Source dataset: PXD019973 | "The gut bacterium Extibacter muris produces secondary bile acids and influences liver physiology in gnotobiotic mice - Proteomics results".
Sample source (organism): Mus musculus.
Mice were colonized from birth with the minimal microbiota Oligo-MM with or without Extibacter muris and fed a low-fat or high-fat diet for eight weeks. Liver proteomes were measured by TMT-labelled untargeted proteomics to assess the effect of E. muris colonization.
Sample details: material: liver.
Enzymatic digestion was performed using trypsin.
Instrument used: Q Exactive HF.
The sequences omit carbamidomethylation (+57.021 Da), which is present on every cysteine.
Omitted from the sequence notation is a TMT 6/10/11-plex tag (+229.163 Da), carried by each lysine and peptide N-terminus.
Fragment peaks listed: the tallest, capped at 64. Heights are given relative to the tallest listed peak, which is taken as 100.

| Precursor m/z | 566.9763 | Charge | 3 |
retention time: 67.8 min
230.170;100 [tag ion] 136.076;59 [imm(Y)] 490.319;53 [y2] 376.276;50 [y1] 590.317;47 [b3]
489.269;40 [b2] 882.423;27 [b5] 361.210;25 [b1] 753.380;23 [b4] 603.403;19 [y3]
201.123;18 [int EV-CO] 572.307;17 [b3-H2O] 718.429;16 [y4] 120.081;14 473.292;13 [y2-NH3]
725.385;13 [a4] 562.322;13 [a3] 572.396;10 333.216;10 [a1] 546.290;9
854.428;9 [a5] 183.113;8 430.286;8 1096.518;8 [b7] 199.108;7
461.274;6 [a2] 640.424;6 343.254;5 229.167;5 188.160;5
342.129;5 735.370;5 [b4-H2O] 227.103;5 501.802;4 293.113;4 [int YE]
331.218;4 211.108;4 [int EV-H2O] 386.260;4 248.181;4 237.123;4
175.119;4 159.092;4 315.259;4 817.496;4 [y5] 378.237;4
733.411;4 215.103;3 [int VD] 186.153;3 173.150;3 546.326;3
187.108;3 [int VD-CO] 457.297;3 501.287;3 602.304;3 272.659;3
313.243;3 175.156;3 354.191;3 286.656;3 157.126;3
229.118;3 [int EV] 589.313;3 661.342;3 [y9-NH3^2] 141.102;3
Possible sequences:
- MQTYEVDLNK, very strong
PTMs: only the fixed ones
Formula: C69[13C]8H125N15[15N]2O23S
Precursor error: +0.4 ppm
Cleavages seen: 9 of 9
Protein: Succinate dehydrogenase [ubiquinone] iron-sulfur subunit, mitochondrial (Sdhb, Q9CQA3)
Location: 60-69
Organism: Mus musculus